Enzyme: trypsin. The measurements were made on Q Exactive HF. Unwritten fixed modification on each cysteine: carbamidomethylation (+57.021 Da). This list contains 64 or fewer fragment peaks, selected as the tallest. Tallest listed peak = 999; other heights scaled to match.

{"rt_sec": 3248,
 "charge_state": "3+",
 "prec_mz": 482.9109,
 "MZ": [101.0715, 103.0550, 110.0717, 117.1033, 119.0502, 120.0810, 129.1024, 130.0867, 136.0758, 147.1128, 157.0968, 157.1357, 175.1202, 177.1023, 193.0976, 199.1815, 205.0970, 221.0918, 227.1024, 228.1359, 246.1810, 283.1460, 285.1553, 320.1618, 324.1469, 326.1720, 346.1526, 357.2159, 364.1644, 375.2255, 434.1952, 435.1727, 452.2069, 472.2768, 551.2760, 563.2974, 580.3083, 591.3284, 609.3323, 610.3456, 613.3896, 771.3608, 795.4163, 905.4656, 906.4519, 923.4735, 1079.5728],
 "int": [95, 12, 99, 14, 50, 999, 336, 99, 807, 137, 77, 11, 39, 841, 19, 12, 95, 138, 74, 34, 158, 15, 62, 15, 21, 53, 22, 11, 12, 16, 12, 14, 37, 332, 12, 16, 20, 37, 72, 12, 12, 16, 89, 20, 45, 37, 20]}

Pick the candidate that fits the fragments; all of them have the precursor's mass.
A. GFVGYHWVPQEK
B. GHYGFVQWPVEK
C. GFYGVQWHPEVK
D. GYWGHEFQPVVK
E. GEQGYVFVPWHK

The answer is C. b and y ions matched to peaks: 3 for A, 3 for B, 9 for C, 3 for D and 1 for E.

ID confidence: confident
Ion assignments: 147.1128 (y1+); 246.1810 (y2+); 375.2255 (y3+); 472.2768 (y4+); 609.3323 (y5+); 795.4163 (y6+); 923.4735 (y7+); 1079.5728 (y9+); 205.0970 (b2+); 129.1024 (y1-H2O+); 130.0867 (y1-NH3+); 357.2159 (y3-H2O+); 591.3284 (y5-H2O+); 905.4656 (y7-H2O+); 906.4519 (y7-NH3+); 177.1023 (a2+); 157.0968 (internal GV); 193.0976 (internal YG-CO); 221.0918 (internal YG); 227.1024 (internal PE); 228.1359 (internal VQ); 285.1553 (internal GVQ); 320.1618 (internal YGV); 324.1469 (internal WH); 326.1720 (internal PEV); 346.1526 (internal HPE-H2O); 364.1644 (internal HPE); 452.2069 (internal QWH); 551.2760 (internal VQWH); 101.0715 (Q immonium); 110.0717 (H immonium); 120.0810 (F immonium); 136.0758 (Y immonium)